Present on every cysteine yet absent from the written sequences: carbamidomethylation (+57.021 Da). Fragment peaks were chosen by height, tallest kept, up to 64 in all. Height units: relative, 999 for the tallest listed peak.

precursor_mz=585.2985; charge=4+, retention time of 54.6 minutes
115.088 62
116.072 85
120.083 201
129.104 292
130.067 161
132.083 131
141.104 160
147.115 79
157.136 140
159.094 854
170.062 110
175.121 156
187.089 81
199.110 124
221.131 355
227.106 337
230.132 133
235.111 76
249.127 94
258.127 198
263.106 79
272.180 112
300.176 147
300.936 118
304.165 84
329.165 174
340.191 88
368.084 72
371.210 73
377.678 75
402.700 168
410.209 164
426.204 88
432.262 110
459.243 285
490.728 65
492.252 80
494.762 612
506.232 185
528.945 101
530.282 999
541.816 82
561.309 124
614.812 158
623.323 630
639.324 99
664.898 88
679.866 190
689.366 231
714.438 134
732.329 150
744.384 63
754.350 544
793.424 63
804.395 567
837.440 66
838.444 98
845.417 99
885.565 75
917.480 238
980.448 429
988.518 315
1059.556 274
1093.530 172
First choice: TFKDFDPELWAAIDQEKER (0.99)
PTMs: none; Formula: C106H156N26O34; Calculated monoisotopic mass: 2337.1277 Da; Error: +15.9 ppm; Backbone bonds with an ion: 16 of 18; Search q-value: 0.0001; From protein: Serine hydroxymethyltransferase (glyA, A0AAW9JP78); Protein positions: 2-20; Taxon: Carnobacterium maltaromaticum; Order not shown by the fragments: T1-F2, K3-D4
Peak annotations: 175.121: y1 | 304.165: y2 | 432.262: y3 | 561.309: y4 | 689.366: y5 | 804.395: y6 | 402.700: y6^2 | 917.480: y7 | 459.243: y7^2 | 988.518: y8 | 494.762: y8^2 | 1059.556: y9 | 530.282: y9^2 | 623.323: y10^2 | 679.866: y11^2 | 744.384: y12^2 | 528.945: y13^3 | 249.127: b2 | 492.252: b4 | 639.324: b5 | 754.350: b6 | 377.678: b6^2 | 426.204: b7^2 | 980.448: b8 | 490.728: b8^2 | 1093.530: b9 | 614.812: y10-NH3^2 | 221.131: a2 | 199.110: internal PE-CO | 227.106: internal PE | 230.132: internal WA-CO | 235.111: internal DF-CO | 258.127: internal WA | 263.106: internal DF | 272.180: internal LW-CO | 300.176: internal LW | 329.165: internal WAA | 340.191: internal PEL | 371.210: internal LWA | 506.232: internal KDFD | 120.083: immonium F | 159.094: immonium W

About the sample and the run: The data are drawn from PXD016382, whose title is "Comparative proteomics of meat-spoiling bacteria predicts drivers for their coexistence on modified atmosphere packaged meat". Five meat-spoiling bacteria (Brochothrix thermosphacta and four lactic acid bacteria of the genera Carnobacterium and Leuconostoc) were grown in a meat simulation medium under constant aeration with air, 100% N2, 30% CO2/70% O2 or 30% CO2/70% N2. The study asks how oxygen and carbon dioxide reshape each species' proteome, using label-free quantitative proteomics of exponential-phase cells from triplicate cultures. Experimental condition: material: bacterial cells; medium: meat simulation medium; time: exponential growth phase. Digestion of the proteins employed trypsin. Mass spectrometer Q Exactive HF-X, fragmentation HCD.